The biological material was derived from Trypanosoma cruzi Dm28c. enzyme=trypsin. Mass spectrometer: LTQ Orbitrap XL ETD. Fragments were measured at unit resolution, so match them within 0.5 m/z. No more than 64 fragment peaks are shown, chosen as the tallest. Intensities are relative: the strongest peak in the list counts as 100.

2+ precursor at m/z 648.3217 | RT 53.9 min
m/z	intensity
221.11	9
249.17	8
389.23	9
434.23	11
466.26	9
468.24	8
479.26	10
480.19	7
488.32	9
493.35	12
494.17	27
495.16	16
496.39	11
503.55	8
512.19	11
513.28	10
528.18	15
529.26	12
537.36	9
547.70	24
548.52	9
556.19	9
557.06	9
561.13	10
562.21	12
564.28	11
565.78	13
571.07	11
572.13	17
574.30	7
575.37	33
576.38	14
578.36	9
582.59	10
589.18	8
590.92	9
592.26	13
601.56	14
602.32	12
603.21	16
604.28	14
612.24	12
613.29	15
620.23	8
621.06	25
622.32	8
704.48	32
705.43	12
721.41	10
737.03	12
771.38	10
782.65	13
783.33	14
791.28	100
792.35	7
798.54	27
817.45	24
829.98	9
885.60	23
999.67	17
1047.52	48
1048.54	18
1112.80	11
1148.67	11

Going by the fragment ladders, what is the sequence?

With m/z 648.3217 and charge 2+, the precursor has a neutral mass of 1294.629 Da.

Here is the y series, read from the C-terminus and starting from water plus a proton (19.018):
y? 389.23: +370.21 = an unassigned stretch
y? 488.32: +99.09 = V
y? 575.37: +87.05 = S
y? 704.48: +129.11 = E
y? 817.45: +112.97 = L/I
y? 1047.52: +230.07 = a gap that fits D + D, or E + T, or M + V (order open)
y? 1148.67: +101.15 = T
Step from the last y ion to MH+: 146.97 = F

b series from the N-terminal end, starting value H+ (1.007):
b2 249.17: +248.16 = a gap that fits F + T, or M(+15.99) + T (order open)
b4 479.26: +230.09 = a gap that fits D + D, or E + T, or M + V (order open)
b5 592.26: +113.00 = L/I
b6 721.41: +129.15 = E

So far the sequence reads FT<230.09>LESV<370.21>, with masses in place of the unread parts. L = Leu or Ile.

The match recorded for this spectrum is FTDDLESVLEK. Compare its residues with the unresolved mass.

230.09 Da is DD, whose residues add up to 230.054.
370.21 Da is LEK, whose residues add up to 370.222.
Total: 1294.629 Da calculated, 1294.629 Da from the precursor.

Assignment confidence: high
Fragment matches: 389.23 = y3, 488.32 = y4, 575.37 = y5, 704.48 = y6, 817.45 = y7, 1047.52 = y9, 1148.67 = y10, 249.17 = b2, 479.26 = b4, 592.26 = b5, 721.41 = b6, 574.30 = b5-H2O, 221.11 = a2, 564.28 = a5, 576.38 = y5 isotope, 705.43 = y6 isotope, 1048.54 = y9 isotope